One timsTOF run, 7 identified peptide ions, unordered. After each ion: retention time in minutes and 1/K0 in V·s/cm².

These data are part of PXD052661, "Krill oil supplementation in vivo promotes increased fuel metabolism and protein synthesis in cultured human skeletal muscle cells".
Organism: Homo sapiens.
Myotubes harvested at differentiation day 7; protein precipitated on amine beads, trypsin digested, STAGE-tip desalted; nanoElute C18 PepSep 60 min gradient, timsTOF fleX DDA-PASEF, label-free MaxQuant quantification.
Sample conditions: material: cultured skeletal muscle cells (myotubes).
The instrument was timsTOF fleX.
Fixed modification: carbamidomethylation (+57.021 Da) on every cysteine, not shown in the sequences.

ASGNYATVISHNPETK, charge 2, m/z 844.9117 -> 1/K0 1.024, RT 14.5 min
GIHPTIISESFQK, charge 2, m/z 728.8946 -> 1/K0 0.925, RT 22.9 min
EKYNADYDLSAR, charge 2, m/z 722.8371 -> 1/K0 0.885, RT 13.7 min
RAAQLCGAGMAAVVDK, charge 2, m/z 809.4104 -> 1/K0 0.975, RT 19.1 min
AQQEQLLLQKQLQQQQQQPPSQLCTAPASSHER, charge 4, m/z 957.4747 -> 1/K0 0.945, RT 28.5 min
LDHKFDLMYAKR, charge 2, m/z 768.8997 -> 1/K0 0.975, RT 16.9 min
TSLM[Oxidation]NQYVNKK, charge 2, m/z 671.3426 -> 1/K0 0.889, RT 8.7 min